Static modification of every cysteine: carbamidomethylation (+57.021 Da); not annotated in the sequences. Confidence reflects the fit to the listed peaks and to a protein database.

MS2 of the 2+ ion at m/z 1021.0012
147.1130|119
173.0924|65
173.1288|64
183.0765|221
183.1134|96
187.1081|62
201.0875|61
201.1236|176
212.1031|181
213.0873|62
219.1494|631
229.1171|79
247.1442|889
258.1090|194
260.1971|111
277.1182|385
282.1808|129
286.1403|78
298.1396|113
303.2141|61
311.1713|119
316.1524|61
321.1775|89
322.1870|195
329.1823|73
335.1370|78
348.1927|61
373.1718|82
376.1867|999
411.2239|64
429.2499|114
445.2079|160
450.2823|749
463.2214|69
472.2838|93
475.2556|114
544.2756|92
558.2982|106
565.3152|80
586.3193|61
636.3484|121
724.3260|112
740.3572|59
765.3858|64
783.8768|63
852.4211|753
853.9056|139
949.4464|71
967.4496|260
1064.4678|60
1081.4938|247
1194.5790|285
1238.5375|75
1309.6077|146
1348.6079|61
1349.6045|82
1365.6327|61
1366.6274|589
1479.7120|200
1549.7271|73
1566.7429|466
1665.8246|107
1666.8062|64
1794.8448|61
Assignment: VFEVSLGDLNN[Deamidated]SEADFRK
How sure: almost certain
Other possibilities: none found
Mods: deamidation on N11; Formula: C89H137N23O32; Precursor error: +3.8 ppm; Explained intensity: 80%; Cleavages seen: 16 of 17; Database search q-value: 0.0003; Species: Caenorhabditis elegans; Neutral mass: 2039.988 Da
Peak labels:
147.1130|119 <y1>
173.0924|65 <int(EA-CO)>
173.1288|64 <int(SL-CO)>
183.0765|221 <int(EA-H2O)>
183.1134|96 <int(SL-H2O)>
187.1081|62 <int(VS)>
201.0875|61 <int(EA)>
201.1236|176 <int(SL)>
212.1031|181 <unassigned>
213.0873|62 <unassigned>
219.1494|631 <a2>
229.1171|79 <int(EV)>
247.1442|889 <b2>
258.1090|194 <unassigned>
260.1971|111 <unassigned>
277.1182|385 <int(FE)>
282.1808|129 <unassigned>
286.1403|78 <int(LGD)>
298.1396|113 <int(EVS-H2O)>
303.2141|61 <y2>
311.1713|119 <unassigned>
316.1524|61 <int(EVS)>
321.1775|89 <unassigned>
322.1870|195 <unassigned>
329.1823|73 <unassigned>
335.1370|78 <unassigned>
348.1927|61 <a3>
373.1718|82 <int(SLGD)>
376.1867|999 <b3>
411.2239|64 <unassigned>
429.2499|114 <unassigned>
445.2079|160 <unassigned>
450.2823|749 <y3>
463.2214|69 <int(FEVS)>
472.2838|93 <unassigned>
475.2556|114 <b4>
544.2756|92 <b5-H2O>
558.2982|106 <unassigned>
565.3152|80 <y4>
586.3193|61 <unassigned>
636.3484|121 <y5>
724.3260|112 <unassigned>
740.3572|59 <y13^2+>
765.3858|64 <y6>
783.8768|63 <y14^2+>
852.4211|753 <y7>
853.9056|139 <unassigned>
949.4464|71 <y8-H2O>
967.4496|260 <y8>
1064.4678|60 <y9-NH3>
1081.4938|247 <y9>
1194.5790|285 <y10>
1238.5375|75 <unassigned>
1309.6077|146 <y11>
1348.6079|61 <y12-H2O>
1349.6045|82 <y12-NH3>
1365.6327|61 <unassigned>
1366.6274|589 <y12>
1479.7120|200 <y13>
1549.7271|73 <y14-NH3>
1566.7429|466 <y14>
1665.8246|107 <y15>
1666.8062|64 <unassigned>
1794.8448|61 <y16>

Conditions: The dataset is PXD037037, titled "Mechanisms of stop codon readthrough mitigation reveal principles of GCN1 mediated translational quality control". The study's record names Caenorhabditis elegans and Homo sapiens. Peptides were generated by digestion with trypsin. MS/MS on Q Exactive HF, fragmentation by HCD.